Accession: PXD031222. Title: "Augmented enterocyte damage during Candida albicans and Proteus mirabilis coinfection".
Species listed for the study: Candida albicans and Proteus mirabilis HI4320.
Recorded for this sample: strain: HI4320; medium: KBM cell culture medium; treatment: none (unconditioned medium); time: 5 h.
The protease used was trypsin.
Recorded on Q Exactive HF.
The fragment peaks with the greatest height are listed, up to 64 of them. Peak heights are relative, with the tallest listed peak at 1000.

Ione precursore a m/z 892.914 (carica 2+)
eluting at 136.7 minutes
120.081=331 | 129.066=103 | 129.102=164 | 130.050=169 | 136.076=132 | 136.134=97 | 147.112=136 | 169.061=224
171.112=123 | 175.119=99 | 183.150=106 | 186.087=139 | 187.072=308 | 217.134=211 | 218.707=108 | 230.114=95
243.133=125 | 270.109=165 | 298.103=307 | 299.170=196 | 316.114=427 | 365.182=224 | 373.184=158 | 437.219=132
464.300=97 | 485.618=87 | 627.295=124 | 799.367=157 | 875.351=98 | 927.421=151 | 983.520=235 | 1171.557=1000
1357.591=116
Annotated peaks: 437.219 = y3; 799.367 = y6; 927.421 = y7; 1171.557 = y9; 187.072 = b2; 316.114 = b3; 169.061 = b2-H2O; 298.103 = b3-H2O; 171.112 = LG internal; 186.087 = GQ internal; 243.133 = EL internal; 299.170 = LGQ internal; 120.081 = imm. F
Call: EGELGQPFQFTNFRD (prob. 90%)
Mods: none; Molecular formula: C80H113N21O26; Theoretical neutral mass: 1783.8166 Da; Share of listed intensity explained: 57%; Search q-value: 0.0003; From protein: Nucleotide-binding protein PMI0103 (PMI0103, B4EU40); Protein positions: 149-163; Protein's organism: Proteus mirabilis; Order not fixed by the main ion series: E1-G2, L4-Q6, P7-F8, F10-N12, F13-D15